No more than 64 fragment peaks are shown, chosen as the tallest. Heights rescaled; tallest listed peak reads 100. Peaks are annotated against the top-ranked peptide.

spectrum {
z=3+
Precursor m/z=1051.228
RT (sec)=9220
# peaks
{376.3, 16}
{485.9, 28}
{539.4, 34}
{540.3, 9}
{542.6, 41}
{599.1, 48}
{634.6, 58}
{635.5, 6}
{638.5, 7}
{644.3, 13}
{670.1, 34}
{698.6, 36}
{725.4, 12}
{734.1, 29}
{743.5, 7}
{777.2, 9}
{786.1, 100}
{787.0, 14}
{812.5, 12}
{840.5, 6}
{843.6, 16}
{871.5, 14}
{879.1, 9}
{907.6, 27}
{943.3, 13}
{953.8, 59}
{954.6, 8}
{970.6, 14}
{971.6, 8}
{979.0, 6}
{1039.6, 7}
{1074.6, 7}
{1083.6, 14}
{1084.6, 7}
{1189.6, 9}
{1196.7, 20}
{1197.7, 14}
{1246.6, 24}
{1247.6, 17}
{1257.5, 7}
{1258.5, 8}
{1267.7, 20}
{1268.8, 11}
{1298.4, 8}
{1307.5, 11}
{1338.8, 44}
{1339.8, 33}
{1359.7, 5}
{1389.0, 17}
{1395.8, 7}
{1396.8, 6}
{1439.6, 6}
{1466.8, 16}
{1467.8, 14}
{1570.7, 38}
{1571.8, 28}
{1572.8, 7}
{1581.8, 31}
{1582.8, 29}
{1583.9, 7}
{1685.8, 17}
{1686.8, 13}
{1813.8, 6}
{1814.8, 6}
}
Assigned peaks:
376.3  y1 +K(tmt)
539.4  y2 +Y
638.5  y3 +V
725.4  y4 +S
812.5  y5 +S
1074.6  y7 +DF
1189.6  y8 +D
1246.6  y9 +G
1359.7  y10 +L
1570.7  y12 +PN
786.1  y12++
1685.8  y13 +D
843.6  y13++
879.1  y14++ +A
1813.8  y15 +G
907.6  y15++
943.3  y16++ +A
644.3  b4
743.5  b5 +V
871.5  b6 +Q
970.6  b7 +V
485.9  b7++
1083.6  b8 +L
542.6  b8++
1196.7  b9 +L
599.1  b9++
1267.7  b10 +A
634.6  b10++
1338.8  b11 +A
670.1  b11++
1395.8  b12 +G
698.6  b12++
1466.8  b13 +A
734.1  b13++
1581.8  b14 +D
953.8  b17++ +PNL
1039.6  b19++ +GD
1257.5  b23++
1307.5  b24++ +V
1389.0  b25++ +Y
1298.4  b24-H2O++
540.3  y2 13C
971.6  b7 13C
1084.6  b8 13C
1197.7  b9 13C
1247.6  y9 13C
1268.8  b10 13C
1339.8  b11 13C
1396.8  b12 13C
1467.8  b13 13C
1571.8  y12 13C
1582.8  b14 13C
1686.8  y13 13C
1814.8  y15 13C
Interpretation: (tmt)-NNSVVQVLLAAGADPNLGDDFSSVYK(tmt) - 0.99
Mods: a TMT 6/10/11-plex tag on the N-terminus and a TMT 6/10/11-plex tag on K26; Formula: C134[13C]8H225N33[15N]2O45; Calculated monoisotopic mass: 3150.6603 Da; Intensity explained: 94%; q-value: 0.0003; Protein: Mitochondrial disaggregase (CLPB, Q9H078); Position in protein: 179-204; Taxon: Homo sapiens; Order taken from the database: N1-V4, P15-N16, D20-F21

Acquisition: Species sampled: Homo sapiens. Peptides were generated by digestion with trypsin. Instrument: Orbitrap Fusion Lumos, CID. Fragment tolerance: 0.5 m/z.